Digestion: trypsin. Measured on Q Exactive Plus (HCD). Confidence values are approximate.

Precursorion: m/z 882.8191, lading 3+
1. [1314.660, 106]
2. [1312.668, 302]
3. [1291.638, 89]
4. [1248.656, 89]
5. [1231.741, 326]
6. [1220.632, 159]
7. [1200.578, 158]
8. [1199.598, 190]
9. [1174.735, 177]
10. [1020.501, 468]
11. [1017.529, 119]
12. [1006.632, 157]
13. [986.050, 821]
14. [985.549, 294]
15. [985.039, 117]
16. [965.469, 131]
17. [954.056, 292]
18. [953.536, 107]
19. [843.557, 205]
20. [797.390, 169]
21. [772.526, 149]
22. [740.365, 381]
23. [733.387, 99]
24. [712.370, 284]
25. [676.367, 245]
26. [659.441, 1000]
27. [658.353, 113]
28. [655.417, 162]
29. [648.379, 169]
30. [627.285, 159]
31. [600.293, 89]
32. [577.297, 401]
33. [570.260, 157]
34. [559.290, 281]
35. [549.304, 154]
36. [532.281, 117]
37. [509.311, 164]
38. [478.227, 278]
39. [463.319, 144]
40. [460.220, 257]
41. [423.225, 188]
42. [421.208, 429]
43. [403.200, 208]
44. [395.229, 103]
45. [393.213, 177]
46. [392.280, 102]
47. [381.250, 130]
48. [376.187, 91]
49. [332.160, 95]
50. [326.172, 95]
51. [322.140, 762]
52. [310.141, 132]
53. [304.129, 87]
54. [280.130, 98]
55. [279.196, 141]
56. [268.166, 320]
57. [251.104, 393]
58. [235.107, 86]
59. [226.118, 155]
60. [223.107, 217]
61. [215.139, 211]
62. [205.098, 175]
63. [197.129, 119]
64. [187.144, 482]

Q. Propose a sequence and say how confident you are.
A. SYAVVGVPPDIM[Oxidation]GIGPAYAIPVALQK[Label:2H(4)]
How sure: confident
Lower-ranked matches: none close

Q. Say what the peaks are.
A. 279.196 [y2]; 392.280 [y3]; 463.319 [y4]; 659.441 [y6]; 772.526 [y7]; 843.557 [y8]; 1006.632 [y9]; 1231.741 [y12]; 986.050 [y19++]; 251.104 [b2]; 322.140 [b3]; 421.208 [b4]; 577.297 [b6]; 676.367 [b7]; 954.056 [y19-CH4SO++]; 304.129 [b3-H2O]; 403.200 [b4-H2O]; 559.290 [b6-H2O]; 658.353 [b7-H2O]; 223.107 [a2]; 393.213 [a4]; 549.304 [a6]; 197.129 [internal VP]; 226.118 [internal GPA]; 235.107 [internal YA]; 268.166 [internal IGP]; 310.141 [internal PPD]; 326.172 [internal PDI]; 332.160 [internal PAY]; 381.250 [internal AIPV]; 423.225 [internal PPDI]; 509.311 [internal PVALQ]; 570.260 [internal PPDIM[Oxidation]]; 627.285 [internal PPDIM[Oxidation]G]

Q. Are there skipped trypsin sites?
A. None were missed.